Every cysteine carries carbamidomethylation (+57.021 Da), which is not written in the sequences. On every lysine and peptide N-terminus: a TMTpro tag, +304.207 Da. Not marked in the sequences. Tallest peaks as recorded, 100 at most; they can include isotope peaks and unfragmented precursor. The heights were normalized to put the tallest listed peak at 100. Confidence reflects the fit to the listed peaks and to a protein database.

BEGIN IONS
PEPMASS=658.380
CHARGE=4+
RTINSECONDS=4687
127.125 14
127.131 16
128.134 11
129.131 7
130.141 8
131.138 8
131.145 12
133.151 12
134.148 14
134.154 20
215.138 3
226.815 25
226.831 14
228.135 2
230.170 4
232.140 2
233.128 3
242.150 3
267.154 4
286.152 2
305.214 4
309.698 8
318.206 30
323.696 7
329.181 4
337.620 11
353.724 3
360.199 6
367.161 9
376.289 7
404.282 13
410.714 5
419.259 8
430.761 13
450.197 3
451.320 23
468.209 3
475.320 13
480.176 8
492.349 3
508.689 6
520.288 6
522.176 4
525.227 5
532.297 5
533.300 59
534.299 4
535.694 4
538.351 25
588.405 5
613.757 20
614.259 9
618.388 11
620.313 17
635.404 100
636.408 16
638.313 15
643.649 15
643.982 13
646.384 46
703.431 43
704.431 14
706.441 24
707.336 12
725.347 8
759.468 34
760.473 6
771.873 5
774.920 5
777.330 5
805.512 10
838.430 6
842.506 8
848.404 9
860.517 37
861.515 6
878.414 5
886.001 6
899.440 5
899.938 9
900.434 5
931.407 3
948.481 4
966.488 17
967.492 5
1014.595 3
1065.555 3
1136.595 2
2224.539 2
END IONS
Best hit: NNLLTPGPDTGISLQVAPSK 0.99
Modified residues: only the fixed ones; Calculated mass: 2629.4936 Da; Explained intensity: 58%; Bonds covered: 11 of 19; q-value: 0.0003; Protein match: Putative flp pilus assembly protein CpaB (CpaB, Q6MRH1); Position in protein: 101-120; Precursor neutral mass: 2629.491 Da
Ion assignments: 635.404 y3 | 533.300 b2 | 646.384 b3 | 860.517 b5 | 759.468 b4 | 318.206 y3^2 | 538.351 y2 | 706.441 y4 | 451.320 y1 | 134.154 reporter | 127.131 reporter | 636.408 y3 13C | 134.148 reporter | 127.125 reporter | 131.145 reporter | 133.151 reporter | 128.134 reporter | 618.388 a3 | 805.512 y5 | 367.161 int PGPD | 131.138 reporter | 842.506 b5-H2O | 419.259 b1 | 130.141 reporter | 129.131 reporter | 861.515 b5 13C | 760.473 b4 13C | 886.001 y15^2 | 525.227 int PGPDTG | 534.299 b2 13C | 329.181 int SLQ | 305.214 tag ion | 353.724 y4^2 | 1014.595 b7 | 215.138 int LT | 468.209 int PGPDT | 242.150 int LQ | 228.135 int NL

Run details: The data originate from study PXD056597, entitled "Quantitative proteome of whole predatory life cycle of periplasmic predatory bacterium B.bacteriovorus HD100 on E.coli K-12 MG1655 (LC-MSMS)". The sample was sourced from Bdellovibrio bacteriovorus HD100. Sample conditions: strain: HD100 and K-12 MG1655; material: cell pellet; genotype: wild type; medium: Ca/HEPES buffer. The protease here was trypsin. Measurements were performed with Orbitrap Fusion Lumos as the instrument.